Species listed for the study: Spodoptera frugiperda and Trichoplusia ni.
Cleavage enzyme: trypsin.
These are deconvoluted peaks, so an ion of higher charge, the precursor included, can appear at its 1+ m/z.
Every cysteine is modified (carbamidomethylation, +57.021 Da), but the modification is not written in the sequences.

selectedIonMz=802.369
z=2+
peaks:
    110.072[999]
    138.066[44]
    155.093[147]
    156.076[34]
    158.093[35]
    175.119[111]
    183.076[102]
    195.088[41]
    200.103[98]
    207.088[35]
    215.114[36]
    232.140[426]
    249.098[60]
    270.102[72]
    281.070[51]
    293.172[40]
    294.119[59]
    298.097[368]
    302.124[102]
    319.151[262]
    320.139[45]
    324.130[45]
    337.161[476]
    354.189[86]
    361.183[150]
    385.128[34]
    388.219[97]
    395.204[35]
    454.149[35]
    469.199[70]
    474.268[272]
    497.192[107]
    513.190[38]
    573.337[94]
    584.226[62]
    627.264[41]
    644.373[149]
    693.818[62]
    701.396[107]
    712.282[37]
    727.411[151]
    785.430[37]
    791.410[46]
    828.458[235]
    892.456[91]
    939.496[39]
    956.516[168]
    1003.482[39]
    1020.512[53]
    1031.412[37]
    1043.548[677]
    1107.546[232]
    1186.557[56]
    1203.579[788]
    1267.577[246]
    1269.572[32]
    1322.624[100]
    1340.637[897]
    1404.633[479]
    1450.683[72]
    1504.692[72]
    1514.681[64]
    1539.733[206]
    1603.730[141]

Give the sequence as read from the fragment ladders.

With m/z 802.369 and charge 2+, the precursor has a neutral mass of 1602.723 Da.

y ladder, read from the C-terminal end, beginning with water plus a proton (19.018):
y1 175.119: +156.101 = R
y2 232.140: +57.021 = G
y3 361.183: +129.043 = E
y4 474.268: +113.085 = L/I
y5 573.337: +99.069 = V
y6 644.373: +71.036 = A
y7 791.410: +147.037 = M(+15.99)
y8 892.456: +101.046 = T
y9 1020.512: +128.056 = Q
y10 1107.546: +87.034 = S
y11 1267.577: +160.031 = C(+57.02)
y12 1404.633: +137.056 = H
Final y -> MH+: 199.10 = a gap that may be A + Q (this step gives no order)

b series from the N-terminal end, starting value H+ (1.007):
b2 200.103: +199.096 = a gap that may be A + Q (this step gives no order)
b3 337.161: +137.058 = H
b4 497.192: +160.031 = C(+57.02)
b5 584.226: +87.034 = S
b6 712.282: +128.056 = Q
b(n) 1031.412: +319.130 = an unassigned stretch

Together the steps give (199.096 Da)HCSQTM[Oxidation]AVLEGR, with each open stretch written as its mass. Each L may be isoleucine.

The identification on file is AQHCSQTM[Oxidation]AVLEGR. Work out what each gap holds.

Gap 199.096 -> AQ (199.096)
The peptide's calculated mass is 1602.724 Da.

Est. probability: 99%
Marked peaks: 175.119: y1, 232.140: y2, 361.183: y3, 474.268: y4, 573.337: y5, 644.373: y6, 791.410: y7, 892.456: y8, 1020.512: y9, 1107.546: y10, 1267.577: y11, 1404.633: y12, 200.103: b2, 337.161: b3, 497.192: b4, 584.226: b5, 712.282: b6, 1031.412: b9, 158.093: y1-17, 215.114: y2-17, 727.411: y7-64, 828.458: y8-64, 956.516: y9-64, 1003.482: y9-17, 1043.548: y10-64, 1203.579: y11-64, 1340.637: y12-64, 693.818: y12-18^2, 1514.681: y13-18, 183.076: b2-17, 319.151: b3-18, 320.139: b3-17, 469.199: a4, 1603.730: parent, 270.102: internal-HC-28, 298.097: internal-HC, 385.128: internal-HCS, 513.190: internal-QHCS, 110.072: imm(H)